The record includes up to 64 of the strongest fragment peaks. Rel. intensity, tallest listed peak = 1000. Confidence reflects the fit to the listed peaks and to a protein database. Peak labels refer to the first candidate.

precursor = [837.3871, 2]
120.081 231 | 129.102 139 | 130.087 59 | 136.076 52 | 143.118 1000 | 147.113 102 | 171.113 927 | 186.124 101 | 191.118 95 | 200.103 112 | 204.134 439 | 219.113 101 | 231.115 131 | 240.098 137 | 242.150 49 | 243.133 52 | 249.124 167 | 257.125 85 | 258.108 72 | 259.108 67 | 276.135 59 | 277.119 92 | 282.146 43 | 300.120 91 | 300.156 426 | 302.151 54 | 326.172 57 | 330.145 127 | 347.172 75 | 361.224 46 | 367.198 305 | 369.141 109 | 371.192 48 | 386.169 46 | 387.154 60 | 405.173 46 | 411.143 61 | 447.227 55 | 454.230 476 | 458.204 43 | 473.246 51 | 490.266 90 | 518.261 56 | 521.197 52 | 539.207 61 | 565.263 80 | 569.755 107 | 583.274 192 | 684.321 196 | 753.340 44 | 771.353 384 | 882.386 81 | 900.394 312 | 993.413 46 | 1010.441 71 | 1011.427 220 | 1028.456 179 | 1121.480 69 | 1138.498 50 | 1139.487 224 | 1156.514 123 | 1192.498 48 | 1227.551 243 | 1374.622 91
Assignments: 147.11 y1 +K, 204.13 y2 +G, 367.20 y3 +Y, 454.23 y4 +S, 583.27 y5 +E, 684.32 y6 +T, 771.35 y7 +S, 900.39 y8 +E, 1028.46 y9 +Q, 1156.51 y10 +Q, 1227.55 y11 +A, 1374.62 y12 +F, 171.11 b2 +GL, 300.16 b3 +E, 447.23 b4 +F, 518.26 b5 +A, 129.10 y1-H2O, 130.09 y1-NH3, 186.12 y2-H2O, 565.26 y5-H2O, 753.34 y7-H2O, 882.39 y8-H2O, 1010.44 y9-H2O, 1011.43 y9-NH3, 1138.50 y10-H2O, 1139.49 y10-NH3, 569.76 y10-H2O++, 282.15 b3-H2O, 143.12 a2, 490.27 a5, 191.12 internal FA-CO, 200.10 internal AQ, 219.11 internal FA, 240.10 internal QE-H2O, 243.13 internal LE, 249.12 internal EF-CO, 257.13 internal QQ, 258.11 internal QE, 259.11 internal EF-H2O, 277.12 internal EF, 347.17 internal FAQ, 386.17 internal QQE, 120.08 F immonium, 136.08 Y immonium
Proposed peptide: GLEFAQQESTESYGK (99%)
PTMs: none; Chemical formula: C72H108N18O28; Mass error: +1.0 ppm; Intensity explained: 86%; Bond coverage: 13 of 14; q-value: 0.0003; Source protein: DNA-directed RNA polymerase subunit alpha (rpoA, Q73PK8); Precursor neutral mass: 1672.760 Da

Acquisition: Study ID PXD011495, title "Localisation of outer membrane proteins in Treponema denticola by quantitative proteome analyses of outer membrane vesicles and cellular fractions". The origin of the sample is Treponema denticola ATCC 35405. Digestion was done with trypsin. Precursors were fragmented using HCD; instrument: Q Exactive.